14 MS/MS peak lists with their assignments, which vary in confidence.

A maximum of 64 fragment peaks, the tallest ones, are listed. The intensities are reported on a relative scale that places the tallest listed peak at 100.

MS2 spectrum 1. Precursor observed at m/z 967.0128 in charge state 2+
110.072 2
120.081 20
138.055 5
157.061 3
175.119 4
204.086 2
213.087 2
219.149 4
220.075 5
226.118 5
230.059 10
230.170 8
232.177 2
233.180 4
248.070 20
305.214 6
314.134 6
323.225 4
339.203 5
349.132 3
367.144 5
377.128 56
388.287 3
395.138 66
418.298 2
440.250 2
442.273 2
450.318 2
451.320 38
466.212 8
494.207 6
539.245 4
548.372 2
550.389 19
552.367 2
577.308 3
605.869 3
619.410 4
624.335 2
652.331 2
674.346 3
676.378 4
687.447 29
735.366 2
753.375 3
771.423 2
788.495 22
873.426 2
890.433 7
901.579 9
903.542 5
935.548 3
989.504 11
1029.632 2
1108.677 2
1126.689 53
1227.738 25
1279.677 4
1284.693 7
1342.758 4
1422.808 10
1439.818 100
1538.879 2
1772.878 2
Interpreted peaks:
451.320	y1+ +K[TMTpro]
550.389	y2+ +V
687.447	y3+ +H
788.495	y4+ +T
901.579	y5+ +L
1029.632	y6+ +Q
1126.689	y7+ +P
1227.738	y8+ +T
1342.758	y9+ +D
1439.818	y10+ +P
1538.879	y11+ +V
248.070	b2+ +C[Carbamidomethyl]S
395.138	b3+ +F
494.207	b4+ +V
1108.677	y7-H2O+
230.059	b2-H2O+
377.128	b3-H2O+
220.075	a2+
367.144	a3+
466.212	a4+
213.087	internal PD
226.118	internal PQ
314.134	internal PDT
339.203	internal PQL
440.250	internal TPQL
539.245	internal PDTPQ
577.308	internal PQLTH
652.331	internal PDTPQL
676.378	internal PQLTHV
110.072	imm H
120.081	imm F
305.214	whole tag
Best hit: C[Carbamidomethyl]SFVPDTPQLTHVK[TMTpro] - very high, 99%
Protein's organism: Python bivittatus | Observed mass: 1932.011 Da

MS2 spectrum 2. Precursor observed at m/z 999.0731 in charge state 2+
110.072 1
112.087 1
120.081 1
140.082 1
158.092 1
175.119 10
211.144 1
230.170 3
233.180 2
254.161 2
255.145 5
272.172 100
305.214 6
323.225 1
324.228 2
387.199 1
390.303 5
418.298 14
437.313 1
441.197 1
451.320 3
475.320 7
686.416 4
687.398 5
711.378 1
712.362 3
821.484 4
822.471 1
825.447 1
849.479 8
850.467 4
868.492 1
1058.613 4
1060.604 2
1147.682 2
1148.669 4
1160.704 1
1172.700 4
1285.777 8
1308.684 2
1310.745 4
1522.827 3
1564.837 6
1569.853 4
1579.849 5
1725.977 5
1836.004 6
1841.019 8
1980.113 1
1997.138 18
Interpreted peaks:
175.119	y1+ +R
272.172	y2+ +P
387.199	y3+ +D
712.362	y6+ +PLN[Deamidated]
825.447	y7+ +L
1148.669	y10+ +PIL
1522.827	y13+ +PNY
1579.849	y14+ +G
418.298	b1+ +[TMTpro]-L
475.320	b2+ +G
686.416	b4+ +PN
849.479	b5+ +Y
1172.700	b8+ +PIL
1285.777	b9+ +L
1725.977	b13+
158.092	y1-NH3+
254.161	y2-H2O+
255.145	y2-NH3+
390.303	a1+
821.484	a5+
1997.138	parent+
211.144	internal PI
324.228	internal PIL
437.313	internal PILL
441.197	internal PLN[Deamidated]D
112.087	imm R-NH3
305.214	whole tag
Best hit: [TMTpro]-LGPNYPILLPLN[Deamidated]DPR - high, 90%
Protein's organism: Python bivittatus | Observed mass: 1996.132 Da

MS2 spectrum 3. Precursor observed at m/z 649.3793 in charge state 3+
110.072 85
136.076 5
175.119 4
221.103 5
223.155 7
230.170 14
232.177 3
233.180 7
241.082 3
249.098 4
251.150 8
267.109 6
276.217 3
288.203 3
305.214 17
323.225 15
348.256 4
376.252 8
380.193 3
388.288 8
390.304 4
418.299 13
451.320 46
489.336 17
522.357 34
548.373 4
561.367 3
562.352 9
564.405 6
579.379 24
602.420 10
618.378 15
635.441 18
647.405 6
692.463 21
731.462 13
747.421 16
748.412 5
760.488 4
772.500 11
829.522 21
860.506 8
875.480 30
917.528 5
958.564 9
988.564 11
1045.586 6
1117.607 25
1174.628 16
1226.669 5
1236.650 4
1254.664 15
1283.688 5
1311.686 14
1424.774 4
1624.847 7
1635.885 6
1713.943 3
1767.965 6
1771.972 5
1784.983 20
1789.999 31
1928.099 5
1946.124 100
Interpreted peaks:
451.320	y1+ +K[TMTpro]
522.357	y2+ +A
635.441	y3+ +L
772.500	y4+ +H
376.252	b1+ +[TMTpro]-A
489.336	b2+ +L
602.420	b3+ +L
731.462	b4+ +E
860.506	b5+ +E
917.528	b6+ +G
1045.586	b7+ +Q
1174.628	b8+ +E
1311.686	b9+ +H
1424.774	b10+ +L
748.412	b11++ +A
348.256	a1+
1283.688	a9+
1946.124	parent+
380.193	internal EHL
110.072	imm H
305.214	whole tag
Best hit: [TMTpro]-ALLEEGQEHLAK[TMTpro] - very high, 99%
Protein's organism: Python bivittatus | Observed mass: 1945.116 Da
Further peaks fit a co-eluting peptide: [TMTpro]-LAEEQIEHLQK[TMTpro] (3+), giving y2+ 579.379, b3+ 618.378, y3+ 692.463, b4+ 747.421, y4+ 829.522, b5+ 875.480, y5+ 958.564, b6+ 988.564, b7+ 1117.607, b8+ 1254.664

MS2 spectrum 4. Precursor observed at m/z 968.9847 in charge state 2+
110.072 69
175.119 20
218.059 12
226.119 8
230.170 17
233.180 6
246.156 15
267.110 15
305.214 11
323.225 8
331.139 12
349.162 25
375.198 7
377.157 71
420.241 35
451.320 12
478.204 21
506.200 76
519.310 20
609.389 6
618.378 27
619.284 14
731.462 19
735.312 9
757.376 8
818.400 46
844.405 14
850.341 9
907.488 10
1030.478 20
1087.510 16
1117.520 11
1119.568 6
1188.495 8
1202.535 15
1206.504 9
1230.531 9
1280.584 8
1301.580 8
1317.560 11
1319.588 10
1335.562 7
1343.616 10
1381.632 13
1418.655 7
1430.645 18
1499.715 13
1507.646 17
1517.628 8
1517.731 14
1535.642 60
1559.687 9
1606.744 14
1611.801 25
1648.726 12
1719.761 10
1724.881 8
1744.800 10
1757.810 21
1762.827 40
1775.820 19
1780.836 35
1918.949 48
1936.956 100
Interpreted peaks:
175.119	y1+ +R
246.156	y2+ +A
375.198	y3+ +E
818.400	y7+
1206.504	y10+ +C[Carbamidomethyl]P[Oxidation]D
1319.588	y11+ +I
1418.655	y12+ +V
1517.731	y13+ +V
420.241	b1+ +[TMTpro]-D
519.310	b2+ +V
618.378	b3+ +V
731.462	b4+ +I
1119.568	b7+ +C[Carbamidomethyl]P[Oxidation]D
1188.495	y10-H2O+
1301.580	y11-H2O+
1499.715	y13-H2O+
1936.956	parent+
305.214	whole tag
Best hit: [TMTpro]-DVVIC[Carbamidomethyl]P[Oxidation]DNSLEEAR - moderate, 75%
Observed mass: 1935.955 Da

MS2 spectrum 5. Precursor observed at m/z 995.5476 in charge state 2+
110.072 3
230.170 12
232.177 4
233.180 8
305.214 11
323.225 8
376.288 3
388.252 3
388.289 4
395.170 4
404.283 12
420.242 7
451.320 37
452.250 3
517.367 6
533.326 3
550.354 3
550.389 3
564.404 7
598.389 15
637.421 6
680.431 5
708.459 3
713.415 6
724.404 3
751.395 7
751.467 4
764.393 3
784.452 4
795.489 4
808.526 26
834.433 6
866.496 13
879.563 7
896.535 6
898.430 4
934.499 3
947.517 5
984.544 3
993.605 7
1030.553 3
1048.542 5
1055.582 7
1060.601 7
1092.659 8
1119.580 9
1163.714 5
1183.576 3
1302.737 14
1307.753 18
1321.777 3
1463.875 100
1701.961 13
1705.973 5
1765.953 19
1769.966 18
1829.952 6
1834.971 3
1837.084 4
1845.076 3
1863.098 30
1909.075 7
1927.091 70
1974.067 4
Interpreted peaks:
451.320	y1+ +K[TMTpro]
550.389	y2+ +V
637.421	y3+ +S
708.459	y4+ +A
795.489	y5+ +S
896.535	y6+ +T
1092.659	y8+ +PV
420.242	b1+ +[TMTpro]-D
533.326	b2+ +L
751.395	b3+ +W[Dioxidation]
898.430	b4+ +M[Oxidation]
834.433	b4-CH4SO+
1030.553	b6-CH4SO+
305.214	whole tag
Best hit: [TMTpro]-DLW[Dioxidation]M[Oxidation]PVTSASVK[TMTpro] - low, 40%
Observed mass: 1989.081 Da

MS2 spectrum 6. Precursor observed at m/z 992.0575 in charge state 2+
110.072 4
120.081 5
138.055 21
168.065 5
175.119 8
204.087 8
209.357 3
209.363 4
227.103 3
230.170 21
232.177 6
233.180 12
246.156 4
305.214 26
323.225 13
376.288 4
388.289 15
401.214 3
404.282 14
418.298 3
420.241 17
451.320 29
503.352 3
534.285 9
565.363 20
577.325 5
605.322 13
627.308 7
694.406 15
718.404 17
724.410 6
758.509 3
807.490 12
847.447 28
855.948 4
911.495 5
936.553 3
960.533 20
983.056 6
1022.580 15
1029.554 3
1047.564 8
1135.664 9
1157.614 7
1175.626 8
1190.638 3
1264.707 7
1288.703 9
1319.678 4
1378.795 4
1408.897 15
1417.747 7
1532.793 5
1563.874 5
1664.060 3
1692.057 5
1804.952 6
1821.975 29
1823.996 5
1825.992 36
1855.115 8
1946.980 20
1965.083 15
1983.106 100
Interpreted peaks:
451.320	y1+ +K[TMTpro]
565.363	y2+ +N
694.406	y3+ +E
807.490	y4+ +L
1022.580	y6+ +SQ
1135.664	y7+ +L
1264.707	y8+ +E
420.241	b1+ +[TMTpro]-D
534.285	b2+ +N
605.322	b3+ +A
718.404	b4+ +L
847.447	b5+ +E
960.533	b6+ +L
1047.564	b7+ +S
1175.626	b8+ +Q
1288.703	b9+ +L
1417.747	b10+ +E
1029.554	b7-H2O+
1157.614	b8-H2O+
577.325	a3+
305.214	whole tag
Best hit: [TMTpro]-DNALELSQLENK[TMTpro] at M+1 - very high, 99%
Protein's organism: Python bivittatus | Observed mass: 1982.100 Da (M+1 peak)

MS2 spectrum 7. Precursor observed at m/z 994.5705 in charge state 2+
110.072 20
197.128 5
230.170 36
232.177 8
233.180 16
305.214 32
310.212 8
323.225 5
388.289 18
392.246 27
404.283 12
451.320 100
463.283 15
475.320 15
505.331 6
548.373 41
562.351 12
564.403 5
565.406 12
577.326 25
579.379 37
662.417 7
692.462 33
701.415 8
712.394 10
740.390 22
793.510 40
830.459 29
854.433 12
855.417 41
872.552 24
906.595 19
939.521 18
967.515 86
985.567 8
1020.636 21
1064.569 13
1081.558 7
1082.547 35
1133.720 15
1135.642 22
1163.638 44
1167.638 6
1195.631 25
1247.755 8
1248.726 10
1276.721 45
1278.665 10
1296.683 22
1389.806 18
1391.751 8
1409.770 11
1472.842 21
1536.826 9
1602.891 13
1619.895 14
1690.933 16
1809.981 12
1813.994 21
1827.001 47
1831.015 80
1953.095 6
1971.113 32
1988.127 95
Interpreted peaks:
451.320	y1+ +K[TMTpro]
579.379	y2+ +Q
692.462	y3+ +L
793.510	y4+ +T
906.595	y5+ +L
1020.636	y6+ +N
1133.720	y7+ +L
392.246	b1+ +[TMTpro]-S
463.283	b2+ +A
577.326	b3+ +N
740.390	b4+ +Y
855.417	b5+ +N[Deamidated]
1082.547	b7+ +LN
1195.631	b8+ +L
1296.683	b9+ +T
1409.770	b10+ +L
562.351	y2-NH3+
1278.665	b9-H2O+
1391.751	b10-H2O+
712.394	a4+
1167.638	a8+
985.567	parent-H2O++
1988.127	parent+
305.214	whole tag
Best hit: [TMTpro]-SANYN[Deamidated]LNLTLQK[TMTpro] - very high, 98%
Protein's organism: Python bivittatus | Observed mass: 1987.126 Da

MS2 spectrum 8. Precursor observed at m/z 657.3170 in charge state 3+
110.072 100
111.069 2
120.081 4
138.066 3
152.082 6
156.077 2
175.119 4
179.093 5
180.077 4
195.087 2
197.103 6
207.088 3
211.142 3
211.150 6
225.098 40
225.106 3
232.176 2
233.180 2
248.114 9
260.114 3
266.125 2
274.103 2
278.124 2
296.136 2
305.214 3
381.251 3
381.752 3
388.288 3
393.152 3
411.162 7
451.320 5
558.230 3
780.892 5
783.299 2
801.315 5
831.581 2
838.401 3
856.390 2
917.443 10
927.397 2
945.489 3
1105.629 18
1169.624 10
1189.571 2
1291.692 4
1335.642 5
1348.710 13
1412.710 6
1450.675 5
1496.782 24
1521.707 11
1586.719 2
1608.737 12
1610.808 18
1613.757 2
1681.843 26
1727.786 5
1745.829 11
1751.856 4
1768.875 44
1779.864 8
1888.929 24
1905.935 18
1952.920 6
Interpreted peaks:
451.320	y1+ +K[TMTpro]
1169.624	y7+
1412.710	y10+ +GAD
1745.829	y13+ +ADF
225.098	b2+ +HS
296.136	b3+ +A
411.162	b4+ +D
558.230	b5+ +F
801.315	b8+ +GAD
1105.629	y7-CH4SO+
1291.692	y9-CH4SO+
1348.710	y10-CH4SO+
1610.808	y12-CH4SO+
1681.843	y13-CH4SO+
1768.875	y14-CH4SO+
207.088	b2-H2O+
278.124	b3-H2O+
393.152	b4-H2O+
783.299	b8-H2O+
197.103	a2+
274.103	internal SAD
110.072	imm H
120.081	imm F
305.214	whole tag
Best hit: HSADFGADSQEAM[Oxidation]RK[TMTpro] - moderate, 70%
Observed mass: 1968.929 Da

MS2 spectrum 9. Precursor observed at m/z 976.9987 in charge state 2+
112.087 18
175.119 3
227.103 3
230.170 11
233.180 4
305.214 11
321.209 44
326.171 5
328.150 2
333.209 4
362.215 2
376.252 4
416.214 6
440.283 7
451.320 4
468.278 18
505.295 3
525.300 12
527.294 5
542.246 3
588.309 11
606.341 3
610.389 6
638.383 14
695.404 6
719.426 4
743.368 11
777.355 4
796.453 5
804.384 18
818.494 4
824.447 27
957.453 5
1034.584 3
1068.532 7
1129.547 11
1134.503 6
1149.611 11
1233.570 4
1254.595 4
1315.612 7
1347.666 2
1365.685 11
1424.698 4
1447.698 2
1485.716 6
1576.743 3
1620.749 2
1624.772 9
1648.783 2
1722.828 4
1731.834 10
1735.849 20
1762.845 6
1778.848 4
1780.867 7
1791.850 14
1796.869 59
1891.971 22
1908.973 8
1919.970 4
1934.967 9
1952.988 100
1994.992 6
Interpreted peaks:
175.119	y1+ +R
777.355	y7+
1447.698	y13+
1576.743	y14+ +E
376.252	b1+ +[TMTpro]-A
505.295	b2+ +E
606.341	b3+ +T
719.426	b4+ +L
818.494	b5+ +V
112.087	imm R-NH3
305.214	whole tag
Best hit: [TMTpro]-AETLVNQ[Deamidated]NPASEMSR at M+1 - very low, 20% / [TMTpro]-AETLVN[Deamidated]QNPASEMSR at M+1 - very low, 20% / [TMTpro]-AETLVNQN[Deamidated]PASEMSR at M+1 - very low, 15% / [TMTpro]-AETLVNQNPASEMSR at M+2 - very low, 10%
Either deamidation, or the instrument picked a heavier isotope.
Observed mass: 1951.983 Da (M+1 peak)

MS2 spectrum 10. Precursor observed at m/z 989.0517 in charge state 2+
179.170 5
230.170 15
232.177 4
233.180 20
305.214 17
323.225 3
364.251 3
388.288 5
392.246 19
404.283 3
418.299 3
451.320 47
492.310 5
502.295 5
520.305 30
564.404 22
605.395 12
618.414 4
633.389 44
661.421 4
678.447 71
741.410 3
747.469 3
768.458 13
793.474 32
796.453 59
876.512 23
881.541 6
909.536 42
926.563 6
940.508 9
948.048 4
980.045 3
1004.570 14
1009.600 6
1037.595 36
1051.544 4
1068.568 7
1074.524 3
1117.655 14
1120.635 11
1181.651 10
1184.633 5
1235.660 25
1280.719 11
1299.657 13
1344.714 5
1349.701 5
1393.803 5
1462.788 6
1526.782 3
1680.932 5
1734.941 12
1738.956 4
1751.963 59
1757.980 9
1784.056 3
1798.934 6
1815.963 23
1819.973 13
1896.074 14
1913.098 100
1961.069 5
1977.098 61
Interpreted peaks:
451.320	y1+ +K[TMTpro]
564.404	y2+ +L
678.447	y3+ +N
793.474	y4+ +D
940.508	y5+ +M[Oxidation]
1068.568	y6+ +Q
1181.651	y7+ +L
1344.714	y8+ +Y
392.246	b1+ +[TMTpro]-S
520.305	b2+ +Q
633.389	b3+ +L
796.453	b4+ +Y
909.536	b5+ +L
1037.595	b6+ +Q
1184.633	b7+ +M[Oxidation]
1299.657	b8+ +D
1526.782	b10+ +NL
661.421	y3-NH3+
876.512	y5-CH4SO+
1004.570	y6-CH4SO+
1051.544	y6-NH3+
1117.655	y7-CH4SO+
1280.719	y8-CH4SO+
1393.803	y9-CH4SO+
502.295	b2-H2O+
1120.635	b7-CH4SO+
1235.660	b8-CH4SO+
1349.701	b9-CH4SO+
1462.788	b10-CH4SO+
364.251	a1+
492.310	a2+
605.395	a3+
768.458	a4+
881.541	a5+
1009.600	a6+
980.045	parent-H2O++
1977.098	parent+
305.214	whole tag
Best hit: [TMTpro]-SQLYLQM[Oxidation]DNLK[TMTpro] - moderate, 75%
Observed mass: 1976.089 Da

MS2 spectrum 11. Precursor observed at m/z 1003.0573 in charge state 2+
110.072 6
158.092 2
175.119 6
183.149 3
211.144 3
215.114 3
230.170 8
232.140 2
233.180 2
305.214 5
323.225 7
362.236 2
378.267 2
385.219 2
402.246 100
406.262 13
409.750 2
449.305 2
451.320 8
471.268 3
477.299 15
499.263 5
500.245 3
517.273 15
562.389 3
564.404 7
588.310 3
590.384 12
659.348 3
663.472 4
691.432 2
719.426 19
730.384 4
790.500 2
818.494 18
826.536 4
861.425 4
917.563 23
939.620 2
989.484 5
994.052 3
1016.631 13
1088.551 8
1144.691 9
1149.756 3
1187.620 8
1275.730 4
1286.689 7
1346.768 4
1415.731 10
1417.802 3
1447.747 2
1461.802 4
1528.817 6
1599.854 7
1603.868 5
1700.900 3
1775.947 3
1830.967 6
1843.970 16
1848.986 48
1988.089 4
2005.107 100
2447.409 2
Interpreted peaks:
175.119	y1+ +R
232.140	y2+ +G
402.246	y4+ +GI
517.273	y5+ +N[Deamidated]
588.310	y6+ +A
659.348	y7+ +A
730.384	y8+ +A
861.425	y9+ +M
989.484	y10+ +Q
1088.551	y11+ +V
1187.620	y12+ +V
1286.689	y13+ +V
1415.731	y14+ +E
1528.817	y15+ +I
1599.854	y16+ +A
406.262	b1+ +[TMTpro]-T
477.299	b2+ +A
590.384	b3+ +I
719.426	b4+ +E
818.494	b5+ +V
917.563	b6+ +V
1016.631	b7+ +V
1144.691	b8+ +Q
1275.730	b9+ +M
1346.768	b10+ +A
1417.802	b11+ +A
1603.868	b13+ +AN[Deamidated]
158.092	y1-NH3+
215.114	y2-NH3+
385.219	y4-NH3+
500.245	y5-NH3+
378.267	a1+
449.305	a2+
562.389	a3+
691.432	a4+
790.500	a5+
994.052	parent-H2O++
2005.107	parent+
305.214	whole tag
Best hit: [TMTpro]-TAIEVVVQMAAAN[Deamidated]GIGR - very high, 99%
Protein's organism: Python bivittatus | Observed mass: 2004.100 Da

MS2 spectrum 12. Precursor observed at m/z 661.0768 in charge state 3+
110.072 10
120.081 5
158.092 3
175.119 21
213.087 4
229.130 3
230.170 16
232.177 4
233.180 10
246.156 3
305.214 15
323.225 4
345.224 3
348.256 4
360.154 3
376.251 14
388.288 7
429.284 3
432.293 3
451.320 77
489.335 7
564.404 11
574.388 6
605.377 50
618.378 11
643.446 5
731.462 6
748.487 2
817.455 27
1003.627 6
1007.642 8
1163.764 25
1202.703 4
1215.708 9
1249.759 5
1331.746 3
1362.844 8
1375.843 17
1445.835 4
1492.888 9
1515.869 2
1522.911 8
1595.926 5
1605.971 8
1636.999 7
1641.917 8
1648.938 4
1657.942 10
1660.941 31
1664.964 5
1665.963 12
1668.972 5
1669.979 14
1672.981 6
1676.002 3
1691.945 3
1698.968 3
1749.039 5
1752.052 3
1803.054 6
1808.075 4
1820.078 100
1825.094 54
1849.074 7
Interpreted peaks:
175.119	y1+ +R
246.156	y2+ +A
345.224	y3+ +V
605.377	y5+ +FL
817.455	y7+ +PD
1249.759	y8+ +K[TMTpro]
1362.844	y9+ +L
376.251	b1+ +[TMTpro]-A
489.335	b2+ +I
618.378	b3+ +E
731.462	b4+ +L
1163.764	b5+ +K[TMTpro]
1375.843	b7+ +PD
1522.911	b8+ +F
158.092	y1-NH3+
229.130	y2-NH3+
348.256	a1+
360.154	internal PDF
643.446	internal LK[TMTpro]P
120.081	imm F
305.214	whole tag
Best hit: [TMTpro]-AIELK[TMTpro]PDFLVAR at M+1 - very high, 99%
Protein's organism: Python bivittatus | Observed mass: 1980.209 Da (M+1 peak)

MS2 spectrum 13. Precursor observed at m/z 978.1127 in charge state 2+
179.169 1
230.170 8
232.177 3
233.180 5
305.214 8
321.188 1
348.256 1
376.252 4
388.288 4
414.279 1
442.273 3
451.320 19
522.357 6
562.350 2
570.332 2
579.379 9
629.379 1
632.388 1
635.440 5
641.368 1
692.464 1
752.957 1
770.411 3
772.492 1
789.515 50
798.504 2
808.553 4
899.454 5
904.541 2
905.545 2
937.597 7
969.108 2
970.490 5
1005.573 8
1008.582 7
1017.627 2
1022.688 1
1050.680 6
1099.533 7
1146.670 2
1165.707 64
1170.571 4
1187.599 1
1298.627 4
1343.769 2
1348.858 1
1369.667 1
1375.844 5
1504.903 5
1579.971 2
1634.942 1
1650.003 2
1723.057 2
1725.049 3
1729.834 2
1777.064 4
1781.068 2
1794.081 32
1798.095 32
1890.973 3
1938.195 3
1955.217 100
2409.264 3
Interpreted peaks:
451.320	y1+ +K[TMTpro]
579.379	y2+ +Q
692.464	y3+ +I
789.515	y4+ +P
904.541	y5+ +D
1017.627	y6+ +L
1146.670	y7+ +E
376.252	b1+ +[TMTpro]-A
808.553	b2+ +K[TMTpro]
937.597	b3+ +E
1050.680	b4+ +L
1165.707	b5+ +D
1375.844	b7+ +PI
562.350	y2-NH3+
772.492	y4-NH3+
348.256	a1+
1022.688	a4+
305.214	whole tag
905.545	y5+ 13C
Best hit: [TMTpro]-AK[TMTpro]ELDPIQK[TMTpro] at M+1 - very high, 99%
Protein's organism: Python bivittatus | Observed mass: 1954.211 Da (M+1 peak)

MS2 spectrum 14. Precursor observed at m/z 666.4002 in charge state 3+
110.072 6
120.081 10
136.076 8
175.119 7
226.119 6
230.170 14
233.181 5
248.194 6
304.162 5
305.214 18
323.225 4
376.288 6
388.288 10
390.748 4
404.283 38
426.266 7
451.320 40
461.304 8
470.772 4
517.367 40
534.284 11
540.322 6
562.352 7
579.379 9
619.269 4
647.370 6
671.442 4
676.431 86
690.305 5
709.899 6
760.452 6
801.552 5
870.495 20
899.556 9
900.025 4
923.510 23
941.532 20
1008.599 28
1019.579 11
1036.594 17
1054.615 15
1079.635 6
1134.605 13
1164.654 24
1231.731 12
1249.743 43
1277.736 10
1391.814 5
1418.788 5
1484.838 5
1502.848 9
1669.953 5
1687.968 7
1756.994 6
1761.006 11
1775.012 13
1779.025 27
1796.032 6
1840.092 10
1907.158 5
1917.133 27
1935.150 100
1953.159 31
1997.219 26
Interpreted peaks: no assignments
Best hit: unassigned
Observed mass: 1996.179 Da

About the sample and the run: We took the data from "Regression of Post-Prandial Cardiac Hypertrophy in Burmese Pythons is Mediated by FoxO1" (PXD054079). The sample is from Python bivittatus. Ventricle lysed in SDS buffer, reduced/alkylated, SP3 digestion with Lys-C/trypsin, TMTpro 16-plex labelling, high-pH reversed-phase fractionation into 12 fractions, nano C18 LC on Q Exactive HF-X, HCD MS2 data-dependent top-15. Protein digestion was performed with trypsin. Mass spectrometer used: Q Exactive HF-X. Note that fragments of known charge are reported as if singly charged.